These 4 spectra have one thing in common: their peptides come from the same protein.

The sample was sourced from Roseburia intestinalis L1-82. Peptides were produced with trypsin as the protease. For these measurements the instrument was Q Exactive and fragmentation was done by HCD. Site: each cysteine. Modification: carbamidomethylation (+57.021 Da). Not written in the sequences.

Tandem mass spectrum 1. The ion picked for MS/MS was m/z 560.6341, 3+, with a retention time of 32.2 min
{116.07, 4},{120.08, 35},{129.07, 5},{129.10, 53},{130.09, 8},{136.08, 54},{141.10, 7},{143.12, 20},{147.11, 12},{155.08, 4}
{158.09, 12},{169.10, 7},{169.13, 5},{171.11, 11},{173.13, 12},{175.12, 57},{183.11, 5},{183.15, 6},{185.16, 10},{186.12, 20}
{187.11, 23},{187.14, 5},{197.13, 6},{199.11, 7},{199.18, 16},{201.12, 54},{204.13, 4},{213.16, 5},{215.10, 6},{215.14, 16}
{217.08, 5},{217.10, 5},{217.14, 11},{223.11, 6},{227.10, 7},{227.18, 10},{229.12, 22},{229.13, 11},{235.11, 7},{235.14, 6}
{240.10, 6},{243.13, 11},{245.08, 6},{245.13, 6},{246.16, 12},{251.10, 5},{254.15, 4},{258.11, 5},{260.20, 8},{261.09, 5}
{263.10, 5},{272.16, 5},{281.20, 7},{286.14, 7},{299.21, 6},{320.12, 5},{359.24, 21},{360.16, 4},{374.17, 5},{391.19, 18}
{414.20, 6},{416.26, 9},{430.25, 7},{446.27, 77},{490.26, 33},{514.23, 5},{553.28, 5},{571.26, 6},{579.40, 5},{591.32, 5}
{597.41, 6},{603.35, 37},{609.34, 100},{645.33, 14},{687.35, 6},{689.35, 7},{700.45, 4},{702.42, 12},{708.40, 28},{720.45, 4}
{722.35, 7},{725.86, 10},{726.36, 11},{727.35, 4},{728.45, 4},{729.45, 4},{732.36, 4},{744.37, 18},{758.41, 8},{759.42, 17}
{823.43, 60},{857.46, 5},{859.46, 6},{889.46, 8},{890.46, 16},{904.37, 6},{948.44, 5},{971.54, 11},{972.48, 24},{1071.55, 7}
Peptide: GKLMEQGIDVYSLAR
P(correct): 99%
Fragment matches: 136.08 Imm-Y, 141.10 b3-H2O++, 143.12 int(GI-CO), 158.09 y1-NH3+, 169.10 b2-NH3+, 171.11 int(GI), 173.13 int(SL-CO), 175.12 y1+, 183.11 int(SL-H2O), 186.12 b2+, 187.11 int(DV-CO), 201.12 int(SL), 215.10 int(DV), 217.14 int(LM-CO), 223.11 int(YS-CO), 229.12 int(ID), 229.13 y2-NH3+, 240.10 int(EQ-H2O), 245.13 int(LM), 246.16 y2+, 251.10 int(YS), 254.15 int(SLA-H2O), 258.11 int(EQ), 261.09 int(ME), 272.16 int(SLA), 281.20 b3-H2O+, 286.14 int(GID), 299.21 b3+, 359.24 y3+, 414.20 int(QGID), 430.25 b4+, 446.27 y4+, 591.32 y5-H2O+, 609.34 y5+, 687.35 b6+, 708.40 y6+, 726.36 b7-H2O+, 727.35 b7-NH3+, 744.37 b7+, 823.43 y7+, 857.46 b8+, 972.48 b9+, 1071.55 b10+
Looks chimeric with: EALAM(+15.99)GADEAVLVTDR, charge 3, m/z 559.61; its peaks: 391.19 y3+, 490.26 y4+, 603.35 y5+, 702.42 y6+, 904.37 b9+

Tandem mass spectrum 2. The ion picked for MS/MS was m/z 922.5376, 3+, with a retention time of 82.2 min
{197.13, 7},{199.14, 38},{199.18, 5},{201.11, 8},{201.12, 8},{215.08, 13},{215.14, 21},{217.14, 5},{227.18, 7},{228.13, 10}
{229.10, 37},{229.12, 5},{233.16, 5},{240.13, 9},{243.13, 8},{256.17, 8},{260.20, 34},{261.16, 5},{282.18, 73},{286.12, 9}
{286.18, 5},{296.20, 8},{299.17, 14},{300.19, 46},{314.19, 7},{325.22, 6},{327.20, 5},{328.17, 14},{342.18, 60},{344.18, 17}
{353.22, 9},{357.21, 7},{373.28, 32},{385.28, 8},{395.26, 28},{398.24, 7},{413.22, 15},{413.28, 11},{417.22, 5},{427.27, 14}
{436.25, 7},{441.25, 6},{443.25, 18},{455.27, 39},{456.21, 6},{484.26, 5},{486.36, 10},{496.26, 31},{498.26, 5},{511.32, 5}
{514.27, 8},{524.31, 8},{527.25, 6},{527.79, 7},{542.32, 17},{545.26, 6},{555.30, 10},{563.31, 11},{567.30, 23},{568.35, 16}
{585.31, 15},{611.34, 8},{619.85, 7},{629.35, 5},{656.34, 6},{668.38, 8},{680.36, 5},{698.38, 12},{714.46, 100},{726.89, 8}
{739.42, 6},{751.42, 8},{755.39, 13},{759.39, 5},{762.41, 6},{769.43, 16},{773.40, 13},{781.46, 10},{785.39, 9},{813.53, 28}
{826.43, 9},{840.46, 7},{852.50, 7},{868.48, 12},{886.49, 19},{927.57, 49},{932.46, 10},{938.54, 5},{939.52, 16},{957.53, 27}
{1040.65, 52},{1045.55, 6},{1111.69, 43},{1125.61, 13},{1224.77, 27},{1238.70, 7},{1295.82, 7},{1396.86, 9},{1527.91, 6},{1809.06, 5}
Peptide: VVTIESSGIAPALMTALALNVPMIILK
P(correct): 99%
Fragment matches: 197.13 int(VP), 199.14 b2+, 199.18 int(II-CO), 201.11 int(PM-CO), 201.12 int(VT), 215.14 int(TI), 227.18 int(II), 228.13 int(LN), 229.10 int(PM), 240.13 int(APA), 243.13 int(IE), 256.17 int(ALA), 260.20 y2+, 282.18 b3-H2O+, 286.18 int(TAL), 299.17 int(ALN), 300.19 b3+, 327.20 int(LNV), 328.17 int(VPM), 342.18 int(PMI), 344.18 int(TIE), 353.22 int(IAPA), 357.21 int(TALA), 373.28 y3+, 385.28 a4+, 395.26 b4-H2O+, 398.24 int(ALNV), 413.22 int(PALM), 413.28 b4+, 417.22 int(ALMT), 441.25 int(VPMI), 443.25 int(VTIE), 455.27 int(PMII), 486.36 y4+, 514.27 int(PALMT), 524.31 b5-H2O+, 542.32 b5+, 568.35 int(PMIIL), 585.31 int(PALMTA), 611.34 b6-H2O+, 629.35 b6+, 714.46 y6+, 755.39 b8-H2O+, 773.40 b8+, 813.53 y7+, 868.48 b9-H2O+, 886.49 b9+, 927.57 y8+, 939.52 b10-H2O+, 957.53 b10+, 1040.65 y9+, 1111.69 y10+, 1125.61 b12+, 1224.77 y11+, 1238.70 b13+, 1295.82 y12+, 1396.86 y13+, 1527.91 y14+, 1809.06 y17+

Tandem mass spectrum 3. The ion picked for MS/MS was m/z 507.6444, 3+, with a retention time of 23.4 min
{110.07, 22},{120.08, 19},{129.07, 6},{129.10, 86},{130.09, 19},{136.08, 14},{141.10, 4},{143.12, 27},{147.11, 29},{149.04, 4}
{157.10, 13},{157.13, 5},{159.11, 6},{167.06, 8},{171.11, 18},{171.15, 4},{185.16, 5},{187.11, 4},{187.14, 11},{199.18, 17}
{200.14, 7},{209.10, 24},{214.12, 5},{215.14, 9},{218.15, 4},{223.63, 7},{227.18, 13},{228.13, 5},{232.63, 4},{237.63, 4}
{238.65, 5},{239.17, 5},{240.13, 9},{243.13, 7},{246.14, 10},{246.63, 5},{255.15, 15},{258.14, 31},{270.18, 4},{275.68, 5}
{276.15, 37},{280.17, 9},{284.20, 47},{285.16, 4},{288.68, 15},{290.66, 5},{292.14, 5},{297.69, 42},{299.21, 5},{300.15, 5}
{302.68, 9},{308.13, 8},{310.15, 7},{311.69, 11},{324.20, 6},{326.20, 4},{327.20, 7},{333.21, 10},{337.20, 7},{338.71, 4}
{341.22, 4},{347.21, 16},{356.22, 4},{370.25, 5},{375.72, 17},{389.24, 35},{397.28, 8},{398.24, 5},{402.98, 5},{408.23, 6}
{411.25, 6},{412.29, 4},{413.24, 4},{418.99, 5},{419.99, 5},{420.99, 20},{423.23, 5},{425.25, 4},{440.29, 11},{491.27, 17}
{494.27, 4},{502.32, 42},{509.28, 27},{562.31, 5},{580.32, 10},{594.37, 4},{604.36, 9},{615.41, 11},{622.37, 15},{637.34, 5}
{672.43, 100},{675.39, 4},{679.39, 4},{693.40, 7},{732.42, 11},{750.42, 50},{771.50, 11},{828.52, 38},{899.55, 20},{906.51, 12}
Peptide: KAHATIAGVGILIEK
P(correct): 99%
Fragment matches: 110.07 Imm-H, 129.07 int(AG), 129.10 y1-H2O+, 130.09 y1-NH3+, 143.12 int(GI-CO), 147.11 y1+, 157.10 int(GV), 171.11 int(GI), 187.14 int(TI-CO), 199.18 int(IL-CO), 200.14 b2+, 209.10 int(AH), 214.12 int(GVG), 215.14 int(TI), 227.18 int(IL), 228.13 int(AGV), 243.13 int(IE), 246.14 b5-H2O++, 246.63 b5-NH3++, 255.15 b5++, 258.14 y2-H2O+, 270.18 int(VGI), 276.15 y2+, 284.20 int(GIL), 285.16 int(AGVG), 292.14 int(HAT-H2O), 302.68 b6-H2O++, 310.15 int(HAT), 311.69 b6++, 327.20 int(GVGI), 337.20 b3+, 341.22 int(IAGV), 347.21 b7++, 356.22 int(LIE), 375.72 b8++, 389.24 y3+, 397.28 int(GILI), 408.23 b4+, 423.23 int(HATI), 425.25 b9++, 491.27 b5-H2O+, 502.32 y4+, 509.28 b5+, 594.37 a6+, 604.36 b6-H2O+, 615.41 y5+, 622.37 b6+, 672.43 y6+, 675.39 b7-H2O+, 693.40 b7+, 732.42 b8-H2O+, 750.42 b8+, 771.50 y7+, 828.52 y8+, 899.55 y9+, 906.51 b10+

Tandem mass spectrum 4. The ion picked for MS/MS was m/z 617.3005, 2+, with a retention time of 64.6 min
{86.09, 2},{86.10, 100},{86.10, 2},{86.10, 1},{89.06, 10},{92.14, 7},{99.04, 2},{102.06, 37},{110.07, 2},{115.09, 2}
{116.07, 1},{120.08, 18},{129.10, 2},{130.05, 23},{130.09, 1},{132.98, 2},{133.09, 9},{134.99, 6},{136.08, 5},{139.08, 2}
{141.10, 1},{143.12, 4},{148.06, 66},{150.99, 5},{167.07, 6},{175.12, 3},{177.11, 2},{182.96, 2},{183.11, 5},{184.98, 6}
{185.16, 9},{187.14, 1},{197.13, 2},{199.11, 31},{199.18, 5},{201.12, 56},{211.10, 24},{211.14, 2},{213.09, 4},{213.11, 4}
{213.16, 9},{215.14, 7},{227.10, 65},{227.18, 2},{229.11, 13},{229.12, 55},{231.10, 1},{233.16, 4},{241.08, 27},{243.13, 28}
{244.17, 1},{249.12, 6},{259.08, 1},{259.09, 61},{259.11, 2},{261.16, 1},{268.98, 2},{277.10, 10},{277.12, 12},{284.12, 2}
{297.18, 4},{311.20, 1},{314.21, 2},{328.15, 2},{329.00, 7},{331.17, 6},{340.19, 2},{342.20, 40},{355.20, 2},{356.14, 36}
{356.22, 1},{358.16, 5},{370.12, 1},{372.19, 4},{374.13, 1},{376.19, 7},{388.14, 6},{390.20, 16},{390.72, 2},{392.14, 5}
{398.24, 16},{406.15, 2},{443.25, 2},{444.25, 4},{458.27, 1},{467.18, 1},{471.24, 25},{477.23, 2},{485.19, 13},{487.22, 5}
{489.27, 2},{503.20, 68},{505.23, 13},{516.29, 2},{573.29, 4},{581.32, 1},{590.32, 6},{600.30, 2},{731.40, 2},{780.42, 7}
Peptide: DLIEFIPEEE
P(correct): 99%
Fragment matches: 86.10 Imm-L/I, 102.06 Imm-E, 120.08 Imm-F, 130.05 y1-H2O+, 148.06 y1+, 199.11 int(PE-CO), 199.18 int(LI-CO), 201.12 a2+, 211.14 int(IP), 215.14 int(IE-CO), 227.10 int(PE), 227.18 int(LI), 229.12 b2+, 233.16 int(FI-CO), 243.13 int(IE), 249.12 int(EF-CO), 259.09 y2-H2O+, 259.11 int(EF-H2O), 261.16 int(FI), 277.10 y2+, 277.12 int(EF), 314.21 a3+, 340.19 int(IPE), 342.20 b3+, 356.14 int(PEE), 356.22 int(LIE), 372.19 int(IEF-H2O), 388.14 y3-H2O+, 390.20 int(IEF), 406.15 y3+, 443.25 a4+, 471.24 b4+, 485.19 y4-H2O+, 503.20 y4+, 600.30 b5-H2O+, 731.40 b6+

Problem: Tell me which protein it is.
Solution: Xanthine phosphoribosyltransferase (xpt, C7GE66).

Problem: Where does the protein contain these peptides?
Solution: VVTIESSGIAPALMTALALNVPMIILK (57-83), KAHATIAGVGILIEK (145-159), GKLMEQGIDVYSLAR (166-180), DLIEFIPEEE (187-196).

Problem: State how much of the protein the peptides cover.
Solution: They account for 67 of the protein's 196 residues (34%).